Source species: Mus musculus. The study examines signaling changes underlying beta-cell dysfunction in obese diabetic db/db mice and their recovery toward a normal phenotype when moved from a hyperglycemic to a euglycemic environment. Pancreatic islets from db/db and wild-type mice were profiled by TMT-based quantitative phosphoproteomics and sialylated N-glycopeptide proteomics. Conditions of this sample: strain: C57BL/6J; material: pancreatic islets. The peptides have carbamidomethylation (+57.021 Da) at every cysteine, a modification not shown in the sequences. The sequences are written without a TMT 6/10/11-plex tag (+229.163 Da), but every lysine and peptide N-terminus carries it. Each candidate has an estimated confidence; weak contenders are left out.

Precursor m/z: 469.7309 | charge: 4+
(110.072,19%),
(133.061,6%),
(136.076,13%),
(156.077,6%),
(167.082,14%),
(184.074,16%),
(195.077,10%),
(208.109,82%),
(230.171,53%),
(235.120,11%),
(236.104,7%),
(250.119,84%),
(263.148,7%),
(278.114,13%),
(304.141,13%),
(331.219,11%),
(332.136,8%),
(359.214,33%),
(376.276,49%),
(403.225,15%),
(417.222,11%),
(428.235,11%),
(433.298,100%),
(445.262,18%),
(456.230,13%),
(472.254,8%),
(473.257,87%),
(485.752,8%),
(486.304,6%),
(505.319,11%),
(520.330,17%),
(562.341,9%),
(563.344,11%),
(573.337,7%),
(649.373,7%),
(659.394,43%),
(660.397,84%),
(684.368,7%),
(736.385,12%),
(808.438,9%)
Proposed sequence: ENPPS[Phospho]PHSNSSGK
Est. probability: 0.95
Precursor mass error: +0.8 ppm | Source protein: Swi5-dependent recombination DNA repair protein 1 homolog (Sfr1, Q8BP27) | Protein positions: 111-123 | Measured neutral mass: 1874.894 Da
Peak annotations: {"110.072": "H immonium", "230.171": "whole tag", "235.120": "PH internal", "331.219": "a1", "359.214": "b1", "376.276": "y1", "433.298": "y2", "445.262": "a2", "456.230": "b2-NH3", "473.257": "b2", "485.752": "b7-H3PO4++", "520.330": "y3", "736.385": "b5-H3PO4", "808.438": "y6"}